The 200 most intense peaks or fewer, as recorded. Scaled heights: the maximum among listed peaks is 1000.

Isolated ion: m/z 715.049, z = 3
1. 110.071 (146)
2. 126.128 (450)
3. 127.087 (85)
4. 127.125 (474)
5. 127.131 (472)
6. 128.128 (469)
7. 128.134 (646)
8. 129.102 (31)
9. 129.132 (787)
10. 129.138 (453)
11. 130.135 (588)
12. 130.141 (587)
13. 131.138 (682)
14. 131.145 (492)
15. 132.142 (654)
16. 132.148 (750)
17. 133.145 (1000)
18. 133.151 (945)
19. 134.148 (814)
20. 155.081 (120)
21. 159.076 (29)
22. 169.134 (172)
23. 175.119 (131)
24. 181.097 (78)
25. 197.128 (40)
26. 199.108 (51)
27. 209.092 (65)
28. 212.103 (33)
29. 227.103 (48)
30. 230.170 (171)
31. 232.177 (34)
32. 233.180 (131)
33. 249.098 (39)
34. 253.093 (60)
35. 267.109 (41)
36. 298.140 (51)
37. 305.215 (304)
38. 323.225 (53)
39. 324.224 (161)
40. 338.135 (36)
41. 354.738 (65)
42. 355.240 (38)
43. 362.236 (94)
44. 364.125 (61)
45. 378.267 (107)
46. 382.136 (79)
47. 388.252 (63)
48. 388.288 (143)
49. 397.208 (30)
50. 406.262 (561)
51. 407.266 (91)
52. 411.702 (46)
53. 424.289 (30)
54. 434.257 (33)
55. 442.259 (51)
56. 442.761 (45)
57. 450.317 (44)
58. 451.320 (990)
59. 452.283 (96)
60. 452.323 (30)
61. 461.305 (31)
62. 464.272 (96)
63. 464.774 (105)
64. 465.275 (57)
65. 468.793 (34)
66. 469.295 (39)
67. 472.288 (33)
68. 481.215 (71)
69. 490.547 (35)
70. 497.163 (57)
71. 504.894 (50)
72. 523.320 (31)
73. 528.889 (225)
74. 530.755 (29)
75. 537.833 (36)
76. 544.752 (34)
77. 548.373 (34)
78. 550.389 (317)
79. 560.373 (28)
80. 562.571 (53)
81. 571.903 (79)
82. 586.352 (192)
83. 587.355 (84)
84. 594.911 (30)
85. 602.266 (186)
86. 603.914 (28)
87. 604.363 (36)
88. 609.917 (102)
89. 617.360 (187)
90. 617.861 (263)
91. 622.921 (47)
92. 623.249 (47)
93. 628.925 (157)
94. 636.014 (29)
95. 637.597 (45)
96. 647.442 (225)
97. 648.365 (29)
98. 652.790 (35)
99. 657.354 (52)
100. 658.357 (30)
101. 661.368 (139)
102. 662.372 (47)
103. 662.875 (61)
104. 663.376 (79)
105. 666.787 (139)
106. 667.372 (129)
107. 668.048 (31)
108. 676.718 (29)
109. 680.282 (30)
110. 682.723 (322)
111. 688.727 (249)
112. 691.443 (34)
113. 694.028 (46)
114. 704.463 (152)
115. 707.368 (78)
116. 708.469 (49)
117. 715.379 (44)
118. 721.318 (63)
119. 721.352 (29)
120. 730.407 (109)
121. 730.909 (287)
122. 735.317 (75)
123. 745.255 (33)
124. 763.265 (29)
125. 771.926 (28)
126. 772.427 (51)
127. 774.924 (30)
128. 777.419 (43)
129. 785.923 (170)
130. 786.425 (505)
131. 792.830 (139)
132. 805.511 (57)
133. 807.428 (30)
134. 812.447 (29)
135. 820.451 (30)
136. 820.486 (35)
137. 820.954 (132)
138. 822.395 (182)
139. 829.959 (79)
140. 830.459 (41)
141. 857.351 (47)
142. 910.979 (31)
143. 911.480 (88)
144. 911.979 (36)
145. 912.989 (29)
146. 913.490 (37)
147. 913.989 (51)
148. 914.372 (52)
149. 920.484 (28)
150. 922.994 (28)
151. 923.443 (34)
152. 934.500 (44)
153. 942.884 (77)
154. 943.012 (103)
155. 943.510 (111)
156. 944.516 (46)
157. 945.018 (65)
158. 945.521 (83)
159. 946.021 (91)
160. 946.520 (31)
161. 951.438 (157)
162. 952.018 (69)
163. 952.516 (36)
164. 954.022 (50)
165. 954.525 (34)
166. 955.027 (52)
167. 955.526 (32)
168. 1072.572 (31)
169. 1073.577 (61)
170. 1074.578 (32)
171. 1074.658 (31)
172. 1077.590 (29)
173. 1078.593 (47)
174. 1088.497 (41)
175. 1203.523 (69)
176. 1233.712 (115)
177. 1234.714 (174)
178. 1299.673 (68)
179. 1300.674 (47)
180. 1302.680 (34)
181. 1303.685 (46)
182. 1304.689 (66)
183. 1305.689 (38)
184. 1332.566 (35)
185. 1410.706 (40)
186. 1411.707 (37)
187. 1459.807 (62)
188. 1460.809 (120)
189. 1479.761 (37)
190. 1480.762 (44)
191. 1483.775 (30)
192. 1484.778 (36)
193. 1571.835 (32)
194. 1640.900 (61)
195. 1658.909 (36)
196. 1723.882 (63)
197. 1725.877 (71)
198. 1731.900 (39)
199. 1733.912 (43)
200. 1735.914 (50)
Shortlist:
- [+304.2071]-TPT[+79.9663]PEPAEVETRK[+304.2071], probability 90%
Molecular formula: C78[13C]14H154N19[15N]4O32P
Bonds covered: 6 of 12
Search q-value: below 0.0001
Protein: Nuclear receptor-binding protein (NRBP1, Q9UHY1)
Position in protein: 431-443
Organism: Homo sapiens
Observed mass: 2142.125 Da
Explained peaks: y1 451.320; y3 708.469; y3++ 354.738; y5++ 468.793; y8 1233.712; y8++ 617.360; y10 1459.807; y10++ 730.407; b1 406.262; y3-NH3 691.443; y4-NH3 820.486; y11-H3PO4++ 771.926; y12-H3PO4++ 820.451; b3-H3PO4 586.352; b5-H3PO4 812.447; a1 378.267; int. EPA 298.140; int. PAEV 397.208; intact tag 305.215; reporter ion 126.128; reporter ion 127.125; reporter ion 127.131; reporter ion 128.128; reporter ion 128.134; reporter ion 129.132; reporter ion 129.138; reporter ion 130.135; reporter ion 130.141; reporter ion 131.138; reporter ion 131.145; reporter ion 132.142; reporter ion 132.148; reporter ion 133.145; reporter ion 133.151; reporter ion 134.148; y3++ iso1 355.240; b1 iso1 407.266; y1 iso1 452.323; y5++ iso1 469.295; b3-H3PO4 iso1 587.355; y8++ iso1 617.861; y11-H3PO4++ iso1 772.427; y8 iso1 1234.714

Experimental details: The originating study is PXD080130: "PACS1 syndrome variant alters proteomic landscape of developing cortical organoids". Sample origin: Homo sapiens. Conditions of this sample: material: cortical organoids. The protease here was trypsin. Precursors were fragmented using HCD; instrument: Orbitrap Fusion Lumos.